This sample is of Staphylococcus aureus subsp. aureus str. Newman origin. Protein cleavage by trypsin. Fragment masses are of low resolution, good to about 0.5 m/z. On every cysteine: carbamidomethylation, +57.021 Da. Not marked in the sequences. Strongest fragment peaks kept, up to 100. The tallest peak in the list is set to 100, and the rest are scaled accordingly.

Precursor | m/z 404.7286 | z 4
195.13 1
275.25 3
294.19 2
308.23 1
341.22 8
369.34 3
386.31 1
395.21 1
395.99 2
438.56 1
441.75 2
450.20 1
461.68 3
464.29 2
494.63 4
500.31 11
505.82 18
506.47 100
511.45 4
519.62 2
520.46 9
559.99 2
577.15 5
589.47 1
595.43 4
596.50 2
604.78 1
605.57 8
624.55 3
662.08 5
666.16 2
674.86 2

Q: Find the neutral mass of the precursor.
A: (m/z − 1.00728) × 4 = 1614.885 Da.

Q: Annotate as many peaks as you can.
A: 369.34 y3, 595.43 y5, 520.46 y8²⁺, 577.15 y9²⁺, 605.57 y10²⁺, 662.08 y11²⁺, 506.47 y13³⁺, 559.99 b10²⁺, 624.55 b11²⁺, 500.31 y13-H2O³⁺, 596.50 y5 iso1

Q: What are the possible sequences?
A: VGHIGLYR[Label:13C(6)15N(4)]DPETLK[Label:13C(6)15N(2)] (confidence 99%)

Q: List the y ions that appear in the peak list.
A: y3, y5, y8, y9, y10, y11 and y13.

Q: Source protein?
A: Uracil phosphoribosyltransferase (upp, A6QIV6), residues 97 to 110.